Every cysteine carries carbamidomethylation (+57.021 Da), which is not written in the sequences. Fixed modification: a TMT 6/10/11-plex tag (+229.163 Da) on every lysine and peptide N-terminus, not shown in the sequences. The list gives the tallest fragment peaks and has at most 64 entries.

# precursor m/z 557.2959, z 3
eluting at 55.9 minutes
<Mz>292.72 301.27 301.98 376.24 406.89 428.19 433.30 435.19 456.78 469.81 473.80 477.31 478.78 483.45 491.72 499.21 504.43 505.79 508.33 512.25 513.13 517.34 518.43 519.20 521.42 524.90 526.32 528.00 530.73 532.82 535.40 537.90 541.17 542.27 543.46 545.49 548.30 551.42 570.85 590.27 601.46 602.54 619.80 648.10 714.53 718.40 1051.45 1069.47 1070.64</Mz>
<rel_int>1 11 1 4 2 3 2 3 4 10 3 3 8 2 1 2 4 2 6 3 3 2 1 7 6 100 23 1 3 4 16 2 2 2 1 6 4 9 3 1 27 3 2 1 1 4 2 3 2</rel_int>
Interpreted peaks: 376.24 -> y1 +K; 504.43 -> y2 +Q; 601.46 -> y3 +P; 301.27 -> y3^2; 435.19 -> b5^2; 478.78 -> b6^2 +S; 1069.47 -> b7 +L; 535.40 -> b7^2; 469.81 -> b6-18^2; 526.32 -> b7-18^2; 602.54 -> y3 13C; 1070.64 -> b7 13C
Best candidate: TTHY(ph)GSLPQK
Certainty: probable, 85%
Alternative assignments: TT(ph)HYGSLPQK (outside chance, 5%)
Positional isomers that this scan does not fully resolve.
Modified residues: phosphorylation on Y4 | Elemental formula: C66[13C]8H119N16[15N]2O23P | Share of listed intensity explained: 36% | Bonds covered: 5 of 9 | Protein match: Myelin basic protein (Mbp, P04370) | Location: 196-205 | Organism: Mus musculus | Precursor neutral mass: 1668.866 Da | Residues the ladder does not order: T1-G5

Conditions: The sample originates from Mus musculus. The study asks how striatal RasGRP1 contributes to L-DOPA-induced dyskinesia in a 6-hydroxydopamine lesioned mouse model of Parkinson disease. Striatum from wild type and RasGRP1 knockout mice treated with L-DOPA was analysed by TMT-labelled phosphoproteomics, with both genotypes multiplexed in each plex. Sample details: material: striatum; treatment: L-DOPA; extract: phosphopeptide enrichment (Fe-NTA). The peptides result from digestion with trypsin. Mass spectrometer Orbitrap Fusion, fragmentation CID. Fragments were measured at unit resolution, so match them within 0.5 m/z.